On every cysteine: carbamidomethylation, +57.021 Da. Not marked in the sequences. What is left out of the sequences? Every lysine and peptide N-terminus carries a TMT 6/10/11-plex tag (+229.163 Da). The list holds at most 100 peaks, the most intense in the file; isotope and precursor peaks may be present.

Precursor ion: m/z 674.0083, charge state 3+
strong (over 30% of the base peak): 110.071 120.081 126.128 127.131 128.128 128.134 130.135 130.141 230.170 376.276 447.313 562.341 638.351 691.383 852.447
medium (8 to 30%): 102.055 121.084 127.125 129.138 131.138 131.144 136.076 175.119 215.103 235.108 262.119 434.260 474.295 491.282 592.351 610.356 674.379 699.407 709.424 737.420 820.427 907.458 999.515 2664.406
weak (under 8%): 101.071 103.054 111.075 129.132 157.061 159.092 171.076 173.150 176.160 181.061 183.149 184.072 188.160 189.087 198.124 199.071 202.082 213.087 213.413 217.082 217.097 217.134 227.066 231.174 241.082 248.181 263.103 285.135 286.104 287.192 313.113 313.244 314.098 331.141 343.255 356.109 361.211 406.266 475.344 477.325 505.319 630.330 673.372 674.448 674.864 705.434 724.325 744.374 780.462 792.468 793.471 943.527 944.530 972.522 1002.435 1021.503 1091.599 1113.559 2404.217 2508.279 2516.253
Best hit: GFGFVDFNSEEDAK
Estimated confidence: very strong
Elemental formula: C86[13C]8H136N18[15N]2O29 | Intensity explained: 79% | Bonds covered: 13 of 13 | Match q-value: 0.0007 | Protein's organism: Homo sapiens | Measured neutral mass: 2019.003 Da
Fragment ions: 102.055 [imm E] | 120.081 [imm F] | 121.084 [imm F M+1] | 126.128 [reporter] | 127.125 [reporter] | 127.131 [reporter] | 128.128 [reporter] | 128.134 [reporter] | 129.132 [reporter] | 129.138 [reporter] | 130.135 [reporter] | 130.141 [reporter] | 131.138 [reporter] | 131.144 [reporter] | 184.072 [internal-NS-18] | 189.087 [internal-SE-28] | 199.071 [internal-SE-18] | 202.082 [internal-NS] | 215.103 [internal-VD] | 217.082 [internal-SE] | 230.170 [whole tag] | 231.174 [whole tag M+1] | 235.108 [internal-DF-28] | 262.119 [internal-FN] | 263.103 [internal-DF] | 287.192 [b1] | 376.276 [y1] | 406.266 [a2] | 434.260 [b2] | 447.313 [y2] | 491.282 [b3] | 562.341 [y3] | 610.356 [a4] | 638.351 [b4] | 673.372 [y4-18] | 691.383 [y4] | 709.424 [a5] | 737.420 [b5] | 820.427 [y5] | 852.447 [b6] | 907.458 [y6] | 999.515 [b7] | 1021.503 [y7] | 1113.559 [b8]

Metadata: The biological material was derived from Homo sapiens. Conditions of this sample: material: esophageal biopsy; multiplexed: Barrett's esophagus, paired adjacent normal and non-Barrett's control biopsies. Digestion protease: trypsin. Instrument: Q Exactive HF-X. The software merged each recognised isotope cluster into one peak at charge 1.